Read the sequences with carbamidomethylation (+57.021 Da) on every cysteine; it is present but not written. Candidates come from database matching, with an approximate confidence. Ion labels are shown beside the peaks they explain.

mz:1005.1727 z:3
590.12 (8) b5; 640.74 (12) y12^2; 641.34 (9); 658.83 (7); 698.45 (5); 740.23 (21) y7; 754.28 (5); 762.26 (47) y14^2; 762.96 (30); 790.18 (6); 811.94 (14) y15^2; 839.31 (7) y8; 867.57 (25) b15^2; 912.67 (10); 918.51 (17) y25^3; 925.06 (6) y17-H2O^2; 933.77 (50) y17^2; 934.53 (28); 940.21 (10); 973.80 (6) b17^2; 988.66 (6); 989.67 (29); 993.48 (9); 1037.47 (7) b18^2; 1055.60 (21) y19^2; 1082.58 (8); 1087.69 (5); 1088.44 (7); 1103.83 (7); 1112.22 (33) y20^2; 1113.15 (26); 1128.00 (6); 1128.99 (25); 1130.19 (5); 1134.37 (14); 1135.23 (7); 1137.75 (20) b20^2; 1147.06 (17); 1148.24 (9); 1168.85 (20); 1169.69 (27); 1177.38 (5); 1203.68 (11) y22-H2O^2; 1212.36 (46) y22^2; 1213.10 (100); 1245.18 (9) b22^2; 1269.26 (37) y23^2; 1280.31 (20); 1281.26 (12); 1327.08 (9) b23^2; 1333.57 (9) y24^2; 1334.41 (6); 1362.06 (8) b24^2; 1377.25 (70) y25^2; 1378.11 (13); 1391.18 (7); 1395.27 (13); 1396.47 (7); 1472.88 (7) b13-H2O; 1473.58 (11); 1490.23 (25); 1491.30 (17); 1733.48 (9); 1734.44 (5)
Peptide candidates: {"FLSEISLNDQPFVKDPDQTVSQYAGSK": 0.99}
Molecular formula: C134H205N33O46; Theoretical neutral mass: 3012.4716 Da; Precursor error: +8.2 ppm; Matched intensity: 46%; Backbone bonds with an ion: 17 of 26; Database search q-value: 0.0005; Taxon: Trichococcus patagoniensis; Precursor neutral mass: 3012.496 Da; Residues whose order the peaks leave open: F1-L2, S6-L7, D9-Q10, P11-F12, K14-D15, P16-D17, S21-Q22, G25-K27

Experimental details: Material from Trichococcus patagoniensis was analysed. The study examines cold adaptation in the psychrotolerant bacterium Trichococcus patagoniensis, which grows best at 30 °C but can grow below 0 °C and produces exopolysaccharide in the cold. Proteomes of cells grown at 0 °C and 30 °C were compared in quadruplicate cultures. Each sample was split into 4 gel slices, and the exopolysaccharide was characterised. Recorded for this sample: strain: DSM 18806T; material: cells; treatment: growth at 0 °C; extract: French press lysate, in-gel tryptic digest; fraction: gel slice c. Peptides were generated by digestion with trypsin. Precursors were fragmented using CID; instrument: LTQ Orbitrap. MS2 resolution: low (0.5 m/z tolerance).